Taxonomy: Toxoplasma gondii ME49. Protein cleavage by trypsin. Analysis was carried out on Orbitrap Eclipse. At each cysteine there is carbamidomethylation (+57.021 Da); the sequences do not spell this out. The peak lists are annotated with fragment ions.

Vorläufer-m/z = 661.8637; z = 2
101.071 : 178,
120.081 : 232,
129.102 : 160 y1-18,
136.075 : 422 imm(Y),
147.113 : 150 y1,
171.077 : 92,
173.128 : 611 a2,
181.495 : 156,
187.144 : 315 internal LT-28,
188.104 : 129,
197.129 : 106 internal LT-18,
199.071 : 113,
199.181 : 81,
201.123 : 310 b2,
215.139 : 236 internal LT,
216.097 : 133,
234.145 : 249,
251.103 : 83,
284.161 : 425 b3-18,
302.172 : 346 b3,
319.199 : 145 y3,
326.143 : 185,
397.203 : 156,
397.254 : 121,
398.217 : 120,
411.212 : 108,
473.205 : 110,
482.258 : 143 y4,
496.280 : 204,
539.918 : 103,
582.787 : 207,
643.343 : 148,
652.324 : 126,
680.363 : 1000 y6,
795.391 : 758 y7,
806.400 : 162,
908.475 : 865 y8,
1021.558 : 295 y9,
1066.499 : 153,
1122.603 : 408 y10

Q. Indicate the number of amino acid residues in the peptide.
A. Peptide length = 12 residues.

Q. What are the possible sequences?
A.
- SLTLLDPTYATK (99%)

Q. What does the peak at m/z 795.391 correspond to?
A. m/z 795.391 is assigned as y7, that is, the last 7 residues (DPTYATK), charge 1+.

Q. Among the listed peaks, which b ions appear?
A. b2 and b3.

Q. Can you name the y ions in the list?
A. y1, y3, y4, y6, y7, y8, y9 and y10.